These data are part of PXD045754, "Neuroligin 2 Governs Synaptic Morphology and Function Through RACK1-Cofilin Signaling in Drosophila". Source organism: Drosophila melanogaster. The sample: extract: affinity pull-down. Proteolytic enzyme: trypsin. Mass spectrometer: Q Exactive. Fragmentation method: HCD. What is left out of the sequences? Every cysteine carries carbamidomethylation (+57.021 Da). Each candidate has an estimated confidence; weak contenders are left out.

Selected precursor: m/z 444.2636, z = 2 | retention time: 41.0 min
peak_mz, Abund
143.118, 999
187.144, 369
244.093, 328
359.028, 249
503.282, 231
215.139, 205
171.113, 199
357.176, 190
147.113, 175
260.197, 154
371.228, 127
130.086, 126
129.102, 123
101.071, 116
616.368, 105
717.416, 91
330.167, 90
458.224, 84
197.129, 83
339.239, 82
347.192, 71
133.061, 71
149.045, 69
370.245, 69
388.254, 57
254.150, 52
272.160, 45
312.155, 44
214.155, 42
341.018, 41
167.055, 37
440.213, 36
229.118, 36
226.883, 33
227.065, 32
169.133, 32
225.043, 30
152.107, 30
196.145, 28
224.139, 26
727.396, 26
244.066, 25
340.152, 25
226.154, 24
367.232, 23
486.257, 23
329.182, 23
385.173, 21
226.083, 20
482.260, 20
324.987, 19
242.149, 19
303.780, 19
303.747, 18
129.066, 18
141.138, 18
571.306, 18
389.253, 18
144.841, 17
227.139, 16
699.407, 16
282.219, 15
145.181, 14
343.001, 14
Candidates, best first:
- GLTLDQIK, 99%
Modifications: none | Formula: C39H70N10O13 | Monoisotopic mass: 886.5124 Da | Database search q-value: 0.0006 | Protein: Calcium-transporting ATPase sarcoplasmic/endoplasmic reticulum type (SERCA, P22700) | Order not shown by the fragments: G1-L2
Marked peaks: Q immonium (101.071), y1-H2O (129.102), y1-NH3 (130.086), a2 (143.118), y1 (147.113), b2 (171.113), LT-CO internal (187.144), LT-H2O internal (197.129), QI-CO internal (214.155), LT internal (215.139), LD internal (229.118), QI internal (242.149), DQ internal (244.093), b3-H2O (254.150), y2 (260.197), b3 (272.160), TLD-H2O internal (312.155), TLD internal (330.167), LDQ internal (357.176), b4-H2O (367.232), y3-H2O (370.245), y3-NH3 (371.228), y3 (388.254), TLDQ internal (458.224), b5-H2O (482.260), y4-NH3 (486.257), y4 (503.282), y5 (616.368), y6-H2O (699.407), y6 (717.416)